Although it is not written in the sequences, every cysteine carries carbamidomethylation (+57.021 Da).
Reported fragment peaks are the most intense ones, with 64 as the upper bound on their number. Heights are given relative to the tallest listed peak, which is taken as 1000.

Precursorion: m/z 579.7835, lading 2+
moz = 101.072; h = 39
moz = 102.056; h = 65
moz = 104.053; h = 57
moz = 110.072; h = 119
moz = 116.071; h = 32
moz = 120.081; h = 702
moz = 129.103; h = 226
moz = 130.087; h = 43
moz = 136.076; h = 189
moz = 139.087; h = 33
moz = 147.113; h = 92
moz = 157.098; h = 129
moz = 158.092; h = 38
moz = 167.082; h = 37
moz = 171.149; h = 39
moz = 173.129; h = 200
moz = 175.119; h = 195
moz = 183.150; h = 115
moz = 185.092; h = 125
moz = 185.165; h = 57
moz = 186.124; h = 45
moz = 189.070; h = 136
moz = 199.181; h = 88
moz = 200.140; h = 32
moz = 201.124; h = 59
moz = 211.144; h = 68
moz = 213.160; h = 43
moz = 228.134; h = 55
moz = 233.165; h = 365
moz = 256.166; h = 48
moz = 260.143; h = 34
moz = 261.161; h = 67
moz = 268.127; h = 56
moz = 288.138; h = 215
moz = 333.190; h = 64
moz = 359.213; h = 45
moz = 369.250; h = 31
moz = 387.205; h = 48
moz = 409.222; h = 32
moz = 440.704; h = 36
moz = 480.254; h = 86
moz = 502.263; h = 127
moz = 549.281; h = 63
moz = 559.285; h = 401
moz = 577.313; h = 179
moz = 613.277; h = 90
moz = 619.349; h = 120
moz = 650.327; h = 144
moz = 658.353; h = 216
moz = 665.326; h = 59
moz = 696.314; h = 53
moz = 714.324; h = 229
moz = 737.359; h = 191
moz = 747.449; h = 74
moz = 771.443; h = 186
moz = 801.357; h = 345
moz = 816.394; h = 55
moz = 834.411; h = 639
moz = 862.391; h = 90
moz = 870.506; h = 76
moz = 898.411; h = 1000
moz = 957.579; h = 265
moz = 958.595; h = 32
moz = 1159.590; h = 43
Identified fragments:
  175.119 y1+ +R
  409.222 y3+ +FS
  613.277 y5+ +GM[Oxidation]
  714.324 y6+ +T
  801.357 y7+ +S
  898.411 y8+ +P
  261.161 b2+ +FL
  158.092 y1-NH3+
  549.281 y5-CH4SO+
  650.327 y6-CH4SO+
  696.314 y6-H2O+
  737.359 y7-CH4SO+
  834.411 y8-CH4SO+
  440.704 y8-H2O++
  233.165 a2+
  104.053 immonium M
  120.081 immonium F
ID: FLPSTGM[Oxidation]FSR
Estimated confidence: confident, 99%
Theoretical neutral mass: 1157.5539 Da
Mass error: -1.3 ppm
Intensity explained: 48%
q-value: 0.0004
Source protein: Calpain, putative (Tb08.28A12.350, Q57WJ7)
Location: 235-244
Measured neutral mass: 1157.552 Da
Residues whose order the peaks leave open: F1-L2, G6-M7, F8-S9

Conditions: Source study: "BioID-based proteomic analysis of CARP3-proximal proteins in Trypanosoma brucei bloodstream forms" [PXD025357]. The sample material stems from Trypanosoma brucei. Recorded for this sample: material: cells; time: bloodstream form. The proteins were cleaved with trypsin. Instrument for these spectra: Q Exactive. The peak lists were processed by MaxQuant, which moves fragments of known charge to their 1+ m/z.